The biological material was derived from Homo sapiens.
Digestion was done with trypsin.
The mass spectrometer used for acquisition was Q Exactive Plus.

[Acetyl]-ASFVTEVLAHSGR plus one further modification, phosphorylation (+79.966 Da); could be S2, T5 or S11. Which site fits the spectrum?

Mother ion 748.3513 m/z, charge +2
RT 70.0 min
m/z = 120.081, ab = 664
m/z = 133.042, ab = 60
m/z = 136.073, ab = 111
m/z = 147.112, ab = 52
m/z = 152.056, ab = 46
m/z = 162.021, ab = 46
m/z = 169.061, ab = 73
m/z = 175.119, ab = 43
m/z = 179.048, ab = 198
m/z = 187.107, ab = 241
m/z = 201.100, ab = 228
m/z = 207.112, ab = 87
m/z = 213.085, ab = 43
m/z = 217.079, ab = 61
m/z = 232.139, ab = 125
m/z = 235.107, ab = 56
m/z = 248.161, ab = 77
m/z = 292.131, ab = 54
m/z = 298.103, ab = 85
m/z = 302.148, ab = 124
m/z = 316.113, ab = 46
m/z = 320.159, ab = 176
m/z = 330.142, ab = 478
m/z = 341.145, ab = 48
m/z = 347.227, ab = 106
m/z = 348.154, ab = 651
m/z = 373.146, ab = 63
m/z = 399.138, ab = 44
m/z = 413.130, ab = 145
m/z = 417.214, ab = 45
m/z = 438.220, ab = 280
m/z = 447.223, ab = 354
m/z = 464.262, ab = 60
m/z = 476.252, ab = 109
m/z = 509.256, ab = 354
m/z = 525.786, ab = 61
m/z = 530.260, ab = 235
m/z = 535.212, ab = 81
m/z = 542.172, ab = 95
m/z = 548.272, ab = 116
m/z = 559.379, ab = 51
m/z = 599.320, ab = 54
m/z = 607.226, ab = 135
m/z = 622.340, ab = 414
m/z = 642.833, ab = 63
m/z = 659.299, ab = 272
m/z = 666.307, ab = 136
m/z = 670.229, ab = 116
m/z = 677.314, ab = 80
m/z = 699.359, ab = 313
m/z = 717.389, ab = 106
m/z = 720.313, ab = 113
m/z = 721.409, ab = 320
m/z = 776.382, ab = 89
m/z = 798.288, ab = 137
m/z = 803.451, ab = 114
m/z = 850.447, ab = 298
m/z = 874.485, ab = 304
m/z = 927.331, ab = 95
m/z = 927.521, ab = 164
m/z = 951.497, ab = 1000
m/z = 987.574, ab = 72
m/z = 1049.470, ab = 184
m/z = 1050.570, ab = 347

Judged by b5 at 548.272, y5 at 607.226 and y6 at 720.313, the fit is to S11 and not to T5. Take b3 at 348.154, b4 at 447.223 and y9 at 1049.470: this evidence fits S11 and not S2. site: S11 | peptide: [Acetyl]-ASFVTEVLAHS[Phospho]GR.

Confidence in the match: 99%
Annotated peaks:
120.081  F immonium
175.119  y1
207.112  SF-CO internal
232.139  y2
235.107  SF internal
320.159  a3
330.142  b3-H2O
348.154  b3
399.138  y3
438.220  y4-H3PO4
447.223  b4
476.252  y9-H3PO4^2
509.256  y5-H3PO4
525.786  y10-H3PO4^2
530.260  b5-H2O
548.272  b5
599.320  y11-H3PO4^2
607.226  y5
622.340  y6-H3PO4
642.833  y12-H3PO4^2
659.299  b6-H2O
677.314  b6
699.359  prec-H3PO4^2
720.313  y6
721.409  y7-H3PO4
776.382  b7
850.447  y8-H3PO4
951.497  y9-H3PO4
1049.470  y9
1050.570  y10-H3PO4